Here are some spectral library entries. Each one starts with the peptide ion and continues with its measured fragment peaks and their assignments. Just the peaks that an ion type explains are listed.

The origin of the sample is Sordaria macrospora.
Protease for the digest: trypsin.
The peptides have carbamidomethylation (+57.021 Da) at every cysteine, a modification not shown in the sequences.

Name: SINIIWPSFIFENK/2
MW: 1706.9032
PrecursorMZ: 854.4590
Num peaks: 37
147.113 37 y1+
159.091 45 Imm-W
173.128 230 a2+
183.112 33 b2-H2O+
200.139 251 internal IN-CO
201.123 249 b2+
228.134 230 internal IN
261.157 81 y2+
297.155 39 b3-H2O+
300.169 39 internal IW
314.148 41 internal PSF-H2O
315.165 803 b3+
332.161 76 internal PSF
341.217 145 internal INI
372.186 35 y3-H2O+
390.196 41 y3+
400.255 208 a4+
410.240 87 b4-H2O+
411.225 32 b4-NH3+
428.250 448 b4+
445.243 82 internal PSFI
523.324 34 b5-H2O+
537.267 213 y4+
541.333 77 b5+
592.312 60 internal PSFIF
650.352 87 y5+
721.351 85 internal PSFIFE
727.416 43 b6+
797.419 74 y6+
884.456 91 y7+
963.484 51 y8-H2O+
964.477 60 y8-NH3+
981.502 999 y8+
1149.567 72 y9-H2O+
1150.556 88 y9-NH3+
1167.584 870 y9+
1280.660 370 y10+
ID confidence: almost certain

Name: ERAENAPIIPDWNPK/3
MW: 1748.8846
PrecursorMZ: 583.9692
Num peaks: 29
129.103 33 y1-H2O+
147.113 27 y1+
159.092 31 Imm-W
183.149 88 internal PI-CO
185.092 34 internal PD-CO
211.144 84 internal PI
213.086 60 internal PD
226.155 32 y2-H2O+
244.165 132 y2+
301.128 13 internal WN
341.182 19 y3-NH3+
358.209 64 y3+
399.168 48 internal PDW
486.227 38 b4+
513.208 185 internal PDWN
544.288 209 y4+
600.270 99 b5+
643.316 131 a6+
653.297 36 b6-H2O+
659.317 130 y5+
671.309 603 b6+
738.359 12 y6-H2O+
751.334 27 b7-NH3+
756.367 999 y6+
768.364 57 b7+
853.450 378 a8+
881.447 742 b8+
966.531 107 a9+
994.539 59 b9+
ID confidence: almost certain

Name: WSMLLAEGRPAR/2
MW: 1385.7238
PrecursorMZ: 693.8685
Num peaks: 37
102.055 74 Imm-E
104.053 228 Imm-M
159.091 857 Imm-W
175.119 999 y1+
219.078 79 internal SM
246.124 100 a2+
256.108 338 b2-H2O+
274.118 613 b2+
326.181 75 y3-NH3+
332.164 198 internal SML
343.209 791 y3+
387.149 823 b3-H2O+
405.157 459 b3+
445.250 89 internal SMLL
490.248 272 a4+
518.241 270 b4+
539.306 422 y5-NH3+
556.330 605 y5+
557.313 263 y10++
600.830 234 y11++
631.324 82 b5+
668.354 362 y6-NH3+
685.365 186 y6+
702.367 89 b6+
739.384 969 y7-NH3+
756.411 616 y7+
831.402 91 b7+
852.468 739 y8-NH3+
869.492 473 y8+
965.543 480 y9-NH3+
982.575 226 y9+
1044.530 563 b9+
1096.584 331 y10-NH3+
1113.620 102 y10+
1183.613 527 y11-NH3+
1200.656 96 y11+
1212.615 560 b11+
ID confidence: almost certain

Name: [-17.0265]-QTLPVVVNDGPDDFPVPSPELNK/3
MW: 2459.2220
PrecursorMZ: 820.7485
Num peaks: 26
185.092 31 a2+
197.128 116 internal PV
227.102 35 internal PE
261.156 31 y2+
296.197 61 internal PVV
308.158 19 b3-H2O+
326.171 11 b3+
328.113 51 internal PDD
340.188 18 internal PEL
374.238 32 y3+
385.134 33 internal DGPD
411.185 49 internal PSPE
423.220 107 b4+
494.295 177 a5+
522.291 281 b5+
524.272 14 internal PSPEL
583.312 13 y5-NH3+
600.335 273 y5+
621.365 128 b6+
624.332 23 internal PVVVND
687.361 53 y6+
766.409 50 y7-H2O+
767.390 23 y7-NH3+
784.419 999 y7+
883.489 66 y8+
980.544 548 y9+
ID confidence: almost certain